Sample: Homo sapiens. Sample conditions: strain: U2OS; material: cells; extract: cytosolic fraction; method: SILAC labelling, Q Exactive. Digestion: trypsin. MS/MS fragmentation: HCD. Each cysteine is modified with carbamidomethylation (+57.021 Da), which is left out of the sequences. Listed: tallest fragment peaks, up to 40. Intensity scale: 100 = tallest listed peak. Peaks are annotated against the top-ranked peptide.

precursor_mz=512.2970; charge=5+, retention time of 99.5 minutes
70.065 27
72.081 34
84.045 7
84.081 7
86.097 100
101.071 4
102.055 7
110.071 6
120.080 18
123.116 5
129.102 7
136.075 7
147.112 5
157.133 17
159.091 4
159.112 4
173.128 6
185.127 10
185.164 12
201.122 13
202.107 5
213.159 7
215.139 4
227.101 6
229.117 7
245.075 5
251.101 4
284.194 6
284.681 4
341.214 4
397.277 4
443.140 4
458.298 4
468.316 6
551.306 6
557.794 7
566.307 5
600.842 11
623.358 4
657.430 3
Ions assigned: y1 (147.112), y4 (458.298), y6 (657.430), y10²⁺ (551.306), y11²⁺ (600.842), b2 (185.127), b10²⁺ (566.307), y1-H2O (129.102), b10-NH3²⁺ (557.794), a2 (157.133), int. SL-CO (173.128), int. LV-CO (185.164), int. SL (201.122), int. LV (213.159), int. TI (215.139), int. PE (227.101), int. LD (229.117), int. DE (245.075), int. NIL (341.214), immonium P (70.065), immonium V (72.081), immonium E-H2O (84.045), immonium K-NH3 (84.081), immonium L/I (86.097), immonium E (102.055), immonium H (110.071)
Interpretation: IAHLDLKPENILVDESLAKPTIK
Conf.: 90%
Formula: C116H197N29O35
Monoisotopic mass: 2556.4527 Da
Precursor mass error: -1.6 ppm
Intensity explained: 80%
Protein match: Triple functional domain protein (TRIO, O75962)
Location: 2911-2933
Organism: Homo sapiens
Measured neutral mass: 2556.449 Da
Residues the ladder does not order: I1-A2, H3-N10, D14-L17, A18-K19, P20-I22